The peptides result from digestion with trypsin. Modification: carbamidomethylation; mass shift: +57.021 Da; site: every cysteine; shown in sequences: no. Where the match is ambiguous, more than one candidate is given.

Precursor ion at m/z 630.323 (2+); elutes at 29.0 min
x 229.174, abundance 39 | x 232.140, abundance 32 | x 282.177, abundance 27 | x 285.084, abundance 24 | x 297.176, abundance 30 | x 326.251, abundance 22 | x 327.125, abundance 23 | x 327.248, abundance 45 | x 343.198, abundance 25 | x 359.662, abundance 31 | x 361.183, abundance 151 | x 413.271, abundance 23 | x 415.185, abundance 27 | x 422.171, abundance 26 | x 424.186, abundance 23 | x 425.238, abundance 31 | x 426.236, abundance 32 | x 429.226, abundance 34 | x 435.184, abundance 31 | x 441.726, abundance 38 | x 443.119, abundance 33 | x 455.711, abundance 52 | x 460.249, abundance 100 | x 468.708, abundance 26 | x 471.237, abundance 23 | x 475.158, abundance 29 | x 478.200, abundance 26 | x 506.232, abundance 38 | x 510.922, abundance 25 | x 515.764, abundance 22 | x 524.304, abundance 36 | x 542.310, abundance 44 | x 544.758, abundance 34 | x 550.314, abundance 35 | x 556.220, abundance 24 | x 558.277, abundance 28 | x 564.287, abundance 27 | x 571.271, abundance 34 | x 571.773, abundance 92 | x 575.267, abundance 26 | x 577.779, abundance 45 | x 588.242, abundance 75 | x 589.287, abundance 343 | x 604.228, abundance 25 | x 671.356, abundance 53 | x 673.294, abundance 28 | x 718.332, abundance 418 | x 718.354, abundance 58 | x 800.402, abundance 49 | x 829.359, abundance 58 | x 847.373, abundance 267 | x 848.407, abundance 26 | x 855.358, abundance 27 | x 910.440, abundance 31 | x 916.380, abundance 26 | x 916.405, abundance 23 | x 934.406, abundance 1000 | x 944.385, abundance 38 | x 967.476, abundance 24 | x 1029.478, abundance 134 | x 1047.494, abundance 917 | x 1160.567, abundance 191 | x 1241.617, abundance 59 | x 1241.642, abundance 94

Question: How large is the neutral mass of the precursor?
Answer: The value is 1258.631 Da, the product of (m/z − 1.00728) and 2.

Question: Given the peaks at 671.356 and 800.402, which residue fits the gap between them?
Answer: The residue matching the gap of 129.046 is glutamate (E), residue mass 129.043.

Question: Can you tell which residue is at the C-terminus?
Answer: Arginine, written R.

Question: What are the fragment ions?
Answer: y3 at 361.183; b4 at 413.271; y7-H2O 2+ at 415.185; y7 2+ at 424.186; y4 at 460.249; b5-H2O at 524.304; b5 at 542.310; y5-H2O at 571.271; y10-H2O 2+ at 571.773; y5 at 589.287; b6 at 671.356; y6 at 718.332; b7 at 800.402; y7-H2O at 829.359; y7 at 847.373; y8-H2O at 916.405; y8 at 934.406; y9-H2O at 1029.478; y9 at 1047.494; y10 at 1160.567

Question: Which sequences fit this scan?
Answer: VLLSEEEVDAR (0.99)